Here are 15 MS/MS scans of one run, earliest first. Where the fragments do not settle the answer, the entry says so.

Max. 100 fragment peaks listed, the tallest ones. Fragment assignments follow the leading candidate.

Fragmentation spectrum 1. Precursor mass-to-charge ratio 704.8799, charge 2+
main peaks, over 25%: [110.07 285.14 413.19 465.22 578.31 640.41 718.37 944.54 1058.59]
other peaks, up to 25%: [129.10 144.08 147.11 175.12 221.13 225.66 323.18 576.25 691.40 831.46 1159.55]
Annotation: 110.07: imm. H | 129.10: y1-H2O | 147.11: y1 | 465.22: b5 | 578.31: b6 | 691.40: b7 | 718.37: y8 | 831.46: y9 | 944.54: y10 | 1058.59: y11
Top hit: AAAHNIIPSSTGAAK [probable]
Calculated monoisotopic mass: 1407.7470 Da
Observed mass: 1407.745 Da

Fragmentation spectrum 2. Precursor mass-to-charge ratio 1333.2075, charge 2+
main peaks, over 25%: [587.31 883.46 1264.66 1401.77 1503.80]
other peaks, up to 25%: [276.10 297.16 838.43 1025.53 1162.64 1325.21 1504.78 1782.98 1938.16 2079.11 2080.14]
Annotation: 297.16: int(QPA) | 587.31: y6 | 838.43: b9 | 883.46: y9 | 1025.53: y11 | 1162.64: b12 | 1264.66: y14 | 1401.77: b15 | 1503.80: y17 | 1782.98: b20 | 2079.11: b23
Top hit: LAQGPGGEKPVQPAAPAAAAPAQPAQGSK [uncertain]
Observed mass: 2664.400 Da

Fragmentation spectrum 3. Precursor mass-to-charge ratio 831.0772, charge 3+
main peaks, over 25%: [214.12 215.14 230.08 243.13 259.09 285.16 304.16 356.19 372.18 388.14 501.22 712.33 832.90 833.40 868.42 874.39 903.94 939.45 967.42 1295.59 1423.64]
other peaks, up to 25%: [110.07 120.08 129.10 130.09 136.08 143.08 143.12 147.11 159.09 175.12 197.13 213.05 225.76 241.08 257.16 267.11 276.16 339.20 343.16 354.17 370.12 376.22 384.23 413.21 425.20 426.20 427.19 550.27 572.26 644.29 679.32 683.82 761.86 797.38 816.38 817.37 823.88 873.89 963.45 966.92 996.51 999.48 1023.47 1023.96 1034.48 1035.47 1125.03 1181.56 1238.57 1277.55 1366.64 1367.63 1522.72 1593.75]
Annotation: 110.07: imm. H | 120.08: imm. F | 129.10: y1-H2O | 130.09: y1-NH3 | 143.08: int(AA) | 147.11: y1 | 214.12: int(AAA) | 215.14: a2 | 241.08: int(EE-H2O) | 243.13: b2 | 259.09: int(EE) | 267.11: int(HE) | 276.16: y2 | 285.16: int(AAAA) | 354.17: b3-H2O | 370.12: int(EEE-H2O) | 372.18: b3 | 388.14: int(EEE) | 413.21: y3 | 501.22: b4 | 550.27: y4 | 679.32: y5 | 683.82: y12²⁺ | 712.33: y13²⁺ | 761.86: y14²⁺ | 797.38: y15²⁺ | 816.38: y6 | 832.90: y16²⁺ | 868.42: y17²⁺ | 903.94: y18²⁺ | 939.45: y19²⁺ | 963.45: y7 | 1034.48: y8 | 1125.03: y22²⁺ | 1181.56: y9 | 1238.57: y10 | 1295.59: y11 | 1366.64: y12 | 1367.63: y12+i | 1423.64: y13 | 1522.72: y14 | 1593.75: y15
Top hit: IEEEIAAAAAVGAGGFAFHEHHEK [probable]
Calculated monoisotopic mass: 2490.1928 Da
Species: Solanum lycopersicum
Observed mass: 2490.210 Da

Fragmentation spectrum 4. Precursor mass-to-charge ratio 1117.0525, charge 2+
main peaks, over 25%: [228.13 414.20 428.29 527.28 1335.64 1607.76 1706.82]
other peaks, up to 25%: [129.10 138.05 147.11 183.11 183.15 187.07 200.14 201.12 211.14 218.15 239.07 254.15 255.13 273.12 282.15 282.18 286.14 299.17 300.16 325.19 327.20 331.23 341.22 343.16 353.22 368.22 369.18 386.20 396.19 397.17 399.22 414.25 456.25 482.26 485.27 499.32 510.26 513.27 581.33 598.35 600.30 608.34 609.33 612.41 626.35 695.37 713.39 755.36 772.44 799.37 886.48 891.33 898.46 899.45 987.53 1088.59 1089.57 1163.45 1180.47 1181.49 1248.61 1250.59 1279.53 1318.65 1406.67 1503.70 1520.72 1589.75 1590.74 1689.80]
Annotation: 129.10: y1-H2O | 147.11: y1 | 183.15: int(PL-CO) | 187.07: b2 | 200.14: y2-H2O | 201.12: y2-NH3 | 211.14: int(PL) | 218.15: y2 | 228.13: int(IN) | 273.12: int(SNA) | 282.15: b3-H2O | 282.18: int(LAP) | 300.16: b3 | 327.20: int(NIV) | 331.23: y3 | 341.22: int(INI) | 343.16: int(DIN) | 353.22: int(APLA) | 386.20: a4 | 396.19: b4-H2O | 397.17: b4-NH3 | 414.20: b4 | 428.29: y4 | 456.25: int(DINI) | 499.32: y5 | 510.26: b5-NH3 | 527.28: b5 | 598.35: a6 | 608.34: b6-H2O | 609.33: b6-NH3 | 612.41: y6 | 626.35: b6 | 695.37: b7-H2O | 713.39: b7 | 772.44: y7 | 886.48: y8 | 898.46: b9 | 987.53: y9 | 1088.59: y10 | 1248.61: y11 | 1335.64: y12 | 1406.67: y13 | 1503.70: y14-NH3 | 1520.72: y14 | 1589.75: y15-H2O | 1607.76: y15 | 1689.80: y16-NH3 | 1706.82: y16
Top hit: ADINIVSNASC(cam)TTNC(cam)LAPLAK [secure]
Calculated monoisotopic mass: 2232.0879 Da
Observed mass: 2232.090 Da

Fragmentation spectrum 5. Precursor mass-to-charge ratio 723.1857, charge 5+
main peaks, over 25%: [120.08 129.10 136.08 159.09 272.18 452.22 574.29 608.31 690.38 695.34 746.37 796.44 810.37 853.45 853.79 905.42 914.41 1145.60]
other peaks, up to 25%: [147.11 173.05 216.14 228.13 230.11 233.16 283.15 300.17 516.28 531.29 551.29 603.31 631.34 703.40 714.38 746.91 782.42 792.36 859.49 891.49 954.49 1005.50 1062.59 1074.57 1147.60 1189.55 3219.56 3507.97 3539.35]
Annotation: 120.08: imm. F | 129.10: y1-H2O | 147.11: y1 | 216.14: b2 | 452.22: y4 | 551.29: y5 | 608.31: y6 | 690.38: b12²⁺ | 695.34: y7 | 746.37: y8-CH4SO | 746.91: b13²⁺ | 792.36: y8-H2O | 796.44: b14²⁺ | 810.37: y8
Top hit: SKLDAQPELFIHIVPDKTNNTLTIIDSGVGM(ox)TK [probable]
Calculated monoisotopic mass: 3610.8916 Da
Species: Solanum lycopersicum
Observed mass: 3610.892 Da

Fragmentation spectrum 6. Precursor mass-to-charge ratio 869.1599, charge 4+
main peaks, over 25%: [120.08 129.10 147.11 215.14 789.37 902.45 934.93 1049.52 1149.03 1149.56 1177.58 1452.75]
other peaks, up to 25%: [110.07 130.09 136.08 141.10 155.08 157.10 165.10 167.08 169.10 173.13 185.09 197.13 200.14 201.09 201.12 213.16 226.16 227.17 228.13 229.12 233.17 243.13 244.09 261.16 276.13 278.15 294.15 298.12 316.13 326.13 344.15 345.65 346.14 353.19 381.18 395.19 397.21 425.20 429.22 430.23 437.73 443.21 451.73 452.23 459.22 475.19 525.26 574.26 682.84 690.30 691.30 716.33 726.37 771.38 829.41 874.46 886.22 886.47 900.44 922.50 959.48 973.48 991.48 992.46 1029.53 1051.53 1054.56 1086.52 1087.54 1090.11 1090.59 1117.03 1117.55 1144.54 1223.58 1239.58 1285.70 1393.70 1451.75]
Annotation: 110.07: imm. H | 120.08: imm. F | 129.10: y1-H2O | 130.09: y1-NH3 | 136.08: imm. Y | 147.11: y1 | 157.10: int(PS-CO) | 167.08: int(PS-H2O) | 173.13: int(SI-CO) | 185.09: int(PS) | 201.09: int(EA) | 201.12: int(SI) | 213.16: int(VL) | 229.12: int(EV) | 233.17: int(LF-CO) | 261.16: int(LF) | 276.13: int(FQ) | 278.15: y2 | 298.12: int(PSM-H2O) | 316.13: int(PSM) | 345.65: b5²⁺ | 395.19: b6²⁺ | 429.22: int(PSMI) | 443.21: b7-NH3²⁺ | 451.73: b7²⁺ | 525.26: b8²⁺ | 690.30: b5 | 789.37: b6 | 874.46: a7 | 902.45: b7 | 934.93: y17²⁺ | 959.48: y18-CH4SO²⁺ | 991.48: y18²⁺ | 1049.52: b8 | 1086.52: y9 | 1117.03: b20-H2O²⁺ | 1149.03: y21²⁺ | 1177.58: b9 | 1223.58: y10 | 1393.70: y12
Top hit: FRC(cam)PEVLFQPSMIGM(ox)EAAGIHETTYNSIMK [uncertain] or FRC(cam)PEVLFQPSMIGMEAAGIHETTYNSIM(ox)K [uncertain]
Same sequence; the site is what is uncertain.
Observed mass: 3472.610 Da

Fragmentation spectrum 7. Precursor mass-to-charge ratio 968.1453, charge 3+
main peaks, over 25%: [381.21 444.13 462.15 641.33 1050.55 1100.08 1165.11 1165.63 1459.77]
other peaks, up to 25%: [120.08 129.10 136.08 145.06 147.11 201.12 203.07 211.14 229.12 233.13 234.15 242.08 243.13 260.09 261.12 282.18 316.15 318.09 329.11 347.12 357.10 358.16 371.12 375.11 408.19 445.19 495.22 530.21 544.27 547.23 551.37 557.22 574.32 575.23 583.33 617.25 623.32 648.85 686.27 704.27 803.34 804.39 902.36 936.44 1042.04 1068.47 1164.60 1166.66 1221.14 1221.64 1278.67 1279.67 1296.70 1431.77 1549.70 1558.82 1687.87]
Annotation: 120.08: imm. F | 129.10: y1-H2O | 136.08: imm. Y | 145.06: b2 | 147.11: y1 | 201.12: int(TV) | 203.07: int(DS) | 211.14: int(PI) | 229.12: int(DL) | 233.13: int(YP-CO) | 234.15: y2 | 242.08: b3-H2O | 243.13: int(LE) | 260.09: b3 | 261.12: int(YP) | 282.18: int(PIA) | 316.15: int(SDL) | 318.09: int(DSD) | 329.11: b4-H2O | 347.12: b4 | 358.16: int(DLE) | 375.11: int(GDSD) | 381.21: y3 | 408.19: int(PYF) | 444.13: b5-H2O | 445.19: int(SDLE) | 462.15: b5 | 495.22: int(PYFS) | 544.27: y4 | 547.23: a6 | 551.37: int(PIAIR) | 557.22: b6-H2O | 575.23: b6 | 623.32: y5-H2O | 641.33: y5 | 686.27: b7-H2O | 704.27: b7 | 803.34: b8 | 804.39: y6 | 1042.04: y18-NH3²⁺ | 1050.55: y18²⁺ | 1100.08: y19²⁺ | 1164.60: y20²⁺ | 1165.11: y20²⁺+i | 1221.14: y21²⁺
Top hit: SGDSDLEVPIAIRPTSETVMYPYFSK [secure]
Calculated monoisotopic mass: 2901.4106 Da
Observed mass: 2901.414 Da

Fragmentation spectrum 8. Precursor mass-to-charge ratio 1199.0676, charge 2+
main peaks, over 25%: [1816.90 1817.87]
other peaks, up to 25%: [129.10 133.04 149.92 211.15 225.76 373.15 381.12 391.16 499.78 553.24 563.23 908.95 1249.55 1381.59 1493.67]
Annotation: 129.10: y1-H2O | 133.04: imm. C(cam) | 211.15: int(PL) | 381.12: b3 | 563.23: b5-H2O | 908.95: y16²⁺ | 1249.55: y11 | 1493.67: y13 | 1816.90: y16
Top hit: YGC(cam)TVPLLLMNSFNTHDDTAK [uncertain]
Observed mass: 2396.121 Da

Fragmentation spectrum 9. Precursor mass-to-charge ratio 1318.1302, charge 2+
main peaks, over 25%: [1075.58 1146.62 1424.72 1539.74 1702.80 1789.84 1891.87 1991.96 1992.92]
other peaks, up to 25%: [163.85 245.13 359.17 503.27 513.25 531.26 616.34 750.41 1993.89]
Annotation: 245.13: int(PF) | 359.17: int(GGPF) | 503.27: a6 | 513.25: b6-H2O | 531.26: b6 | 750.41: y6 | 1075.58: y9 | 1146.62: y10 | 1424.72: y12 | 1539.74: y13 | 1702.80: y14 | 1789.84: y15
Top hit: TAGGPFITTSYDYDAPIDEYGLIR [probable]
Calculated monoisotopic mass: 2634.2490 Da
Observed mass: 2634.246 Da

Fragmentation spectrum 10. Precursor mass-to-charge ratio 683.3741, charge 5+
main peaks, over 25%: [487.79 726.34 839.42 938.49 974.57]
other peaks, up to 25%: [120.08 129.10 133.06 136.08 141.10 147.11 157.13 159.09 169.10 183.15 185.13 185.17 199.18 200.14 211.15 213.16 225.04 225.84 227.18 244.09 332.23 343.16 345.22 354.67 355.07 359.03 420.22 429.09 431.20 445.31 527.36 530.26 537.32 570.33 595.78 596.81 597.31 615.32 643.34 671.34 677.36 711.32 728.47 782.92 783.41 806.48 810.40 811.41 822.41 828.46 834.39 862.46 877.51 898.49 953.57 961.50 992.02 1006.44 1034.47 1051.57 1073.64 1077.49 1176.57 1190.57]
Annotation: 120.08: imm. F | 129.10: y1-H2O | 136.08: imm. Y | 141.10: int(PA-CO) | 147.11: y1 | 157.13: int(LA-CO) | 169.10: int(PA) | 185.13: int(LA) | 185.17: int(LV-CO) | 199.18: int(IL-CO) | 213.16: int(LV) | 227.18: int(IL) | 244.09: int(DQ) | 332.23: y3 | 343.16: int(DQV) | 354.67: b7-H2O²⁺ | 420.22: b8²⁺ | 445.31: y4 | 487.79: y9²⁺ | 527.36: y5-NH3 | 530.26: int(PAFDV) | 537.32: y10²⁺ | 643.34: int(PAFDVL) | 726.34: b7 | 806.48: y7 | 822.41: b8-NH3 | 839.42: b8 | 877.51: y8 | 938.49: b9 | 974.57: y9 | 1051.57: b10 | 1073.64: y10
Top hit: KPAEDGQLVILAAGDKDLYDQVVPAFDVLGKK [probable]
Calculated monoisotopic mass: 3411.8290 Da
Observed mass: 3411.834 Da

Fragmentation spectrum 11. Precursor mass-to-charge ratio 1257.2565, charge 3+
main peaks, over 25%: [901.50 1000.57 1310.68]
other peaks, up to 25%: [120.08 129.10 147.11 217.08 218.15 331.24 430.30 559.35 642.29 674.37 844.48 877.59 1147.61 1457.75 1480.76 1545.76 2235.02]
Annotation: 120.08: imm. F | 129.10: y1-H2O | 147.11: y1 | 217.08: b2 | 218.15: y2 | 331.24: y3 | 430.30: y4 | 559.35: y5 | 674.37: y6 | 844.48: y8 | 901.50: y9 | 1000.57: y10 | 1147.61: y11 | 1310.68: y12 | 1457.75: y13
Top hit: ESINSFQGVLDGKYDDLSEQSFYM(ox)VGGIDEVIAK [probable]
Calculated monoisotopic mass: 3768.7717 Da
Species: Solanum lycopersicum
Observed mass: 3768.748 Da

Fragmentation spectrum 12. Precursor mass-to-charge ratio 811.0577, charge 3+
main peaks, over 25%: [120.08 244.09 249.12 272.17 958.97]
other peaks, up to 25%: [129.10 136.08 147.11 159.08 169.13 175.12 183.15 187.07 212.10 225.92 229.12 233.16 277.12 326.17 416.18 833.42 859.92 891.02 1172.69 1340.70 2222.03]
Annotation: 120.08: imm. F | 129.10: y1-H2O | 136.08: imm. Y | 147.11: y1 | 159.08: a2 | 187.07: b2 | 244.09: b3 | 249.12: int(FE-CO) | 277.12: int(FE) | 416.18: b5 | 859.92: y15²⁺ | 958.97: y17²⁺
Top hit: DAGATVPTSYEAFEGAIKEAFEK [probable]
Calculated monoisotopic mass: 2430.1591 Da
Species: Solanum lycopersicum
Observed mass: 2430.151 Da

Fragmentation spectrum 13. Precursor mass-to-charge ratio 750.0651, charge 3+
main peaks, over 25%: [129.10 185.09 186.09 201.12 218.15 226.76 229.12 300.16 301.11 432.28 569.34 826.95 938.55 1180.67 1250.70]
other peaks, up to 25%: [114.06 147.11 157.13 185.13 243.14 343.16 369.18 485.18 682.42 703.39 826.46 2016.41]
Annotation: 114.06: b1 | 129.10: y1-H2O | 147.11: y1 | 185.09: b2 | 201.12: y2-NH3 | 218.15: y2 | 300.16: int(DLA) | 301.11: int(AND) | 343.16: int(NDL) | 432.28: y4 | 569.34: y5 | 682.42: y6 | 703.39: y12-NH3²⁺ | 938.55: y8 | 1180.67: y10
Top hit: (ac)-AANDLALDLEELQQLHTIAK [probable]
Calculated monoisotopic mass: 2247.1747 Da
Species: Solanum lycopersicum
Observed mass: 2247.173 Da

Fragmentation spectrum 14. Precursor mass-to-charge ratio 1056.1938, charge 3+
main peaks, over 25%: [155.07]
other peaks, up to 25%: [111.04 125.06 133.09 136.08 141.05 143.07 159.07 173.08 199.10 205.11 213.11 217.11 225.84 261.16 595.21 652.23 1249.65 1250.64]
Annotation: 136.08: imm. Y | 261.16: y2 | 595.21: b4 | 652.23: b5 | 1249.65: y11 | 1250.64: y11+i
Top hit: (ac)-MEYEGILLGM(ox)GNPLLDISAVIDQDFLNK [uncertain]
Observed mass: 3165.560 Da

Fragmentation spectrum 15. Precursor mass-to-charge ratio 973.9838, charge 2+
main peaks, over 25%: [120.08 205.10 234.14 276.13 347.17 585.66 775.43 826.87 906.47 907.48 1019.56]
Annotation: 120.08: imm. F | 205.10: b2 | 234.14: y2 | 276.13: b3 | 347.17: b4 | 775.43: y9 | 906.47: y10 | 1019.56: y11
Top hit: GFAAFATDFLMGGVSAAVSK [probable]
Calculated monoisotopic mass: 1945.9608 Da
Observed mass: 1945.953 Da

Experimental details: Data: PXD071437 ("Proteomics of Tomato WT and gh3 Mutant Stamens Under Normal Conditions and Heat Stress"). Derived from Solanum lycopersicum. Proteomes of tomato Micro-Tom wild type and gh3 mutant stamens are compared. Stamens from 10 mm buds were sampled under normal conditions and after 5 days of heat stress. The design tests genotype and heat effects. The sample: strain: Micro-Tom; material: stamens from 10 mm floral buds. Proteins were cut into peptides with trypsin. Which instrument? Q Exactive.